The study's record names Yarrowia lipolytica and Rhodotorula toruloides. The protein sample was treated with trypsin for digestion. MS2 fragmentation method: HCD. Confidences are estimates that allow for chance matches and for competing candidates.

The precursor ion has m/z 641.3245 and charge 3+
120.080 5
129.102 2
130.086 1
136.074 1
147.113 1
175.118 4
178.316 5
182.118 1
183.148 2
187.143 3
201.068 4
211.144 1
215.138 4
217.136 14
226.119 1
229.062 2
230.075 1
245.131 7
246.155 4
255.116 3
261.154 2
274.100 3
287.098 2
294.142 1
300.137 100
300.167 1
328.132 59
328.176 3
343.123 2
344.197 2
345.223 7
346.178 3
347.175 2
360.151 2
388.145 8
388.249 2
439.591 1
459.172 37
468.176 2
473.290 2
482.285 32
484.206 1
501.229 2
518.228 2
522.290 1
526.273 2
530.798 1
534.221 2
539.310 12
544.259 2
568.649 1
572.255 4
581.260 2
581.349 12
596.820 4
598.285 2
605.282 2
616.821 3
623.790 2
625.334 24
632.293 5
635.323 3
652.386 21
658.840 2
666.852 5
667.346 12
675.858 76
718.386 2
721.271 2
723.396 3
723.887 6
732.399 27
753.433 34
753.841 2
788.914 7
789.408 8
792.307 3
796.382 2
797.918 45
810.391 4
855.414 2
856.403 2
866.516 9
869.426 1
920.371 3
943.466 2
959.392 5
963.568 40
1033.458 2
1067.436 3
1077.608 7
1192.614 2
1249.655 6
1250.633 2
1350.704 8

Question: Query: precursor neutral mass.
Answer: 1920.952 Da, from (m/z − 1.00728) × 3.

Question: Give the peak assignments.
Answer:
* 175.118 = y1+
* 246.155 = y2+
* 345.223 = y3+
* 482.285 = y4+
* 581.349 = y5+
* 652.386 = y6+
* 753.433 = y7+
* 866.516 = y8+
* 963.568 = y9+
* 1077.608 = y10+
* 539.310 = y10++
* 596.820 = y11++
* 1249.655 = y12+
* 625.334 = y12++
* 1350.704 = y13+
* 675.858 = y13++
* 732.399 = y14++
* 797.918 = y15++
* 328.132 = b2+
* 459.172 = b3+
* 572.255 = b4+
* 959.392 = b8+
* 530.798 = y10-NH3++
* 616.821 = y12-NH3++
* 666.852 = y13-H2O++
* 667.346 = y13-NH3++
* 723.396 = y14-H2O++
* 723.887 = y14-NH3++
* 788.914 = y15-H2O++
* 789.408 = y15-NH3++
* 201.068 = a1+
* 300.137 = a2+
* 544.259 = a4+
* 635.323 = precursor-H2O+++
* 183.148 = internal PL-CO
* 187.143 = internal IT-CO
* 211.144 = internal PL
* 215.138 = internal IT
* 217.136 = internal MI-CO
* 230.075 = internal DN
* 245.131 = internal MI
* 274.100 = internal TGD
* 287.098 = internal GDN
* 344.197 = internal VMI
* 346.178 = internal MIT
* 388.145 = internal TGDN

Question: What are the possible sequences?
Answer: C(nem)VMITGDNPLTAVHVAR, 99%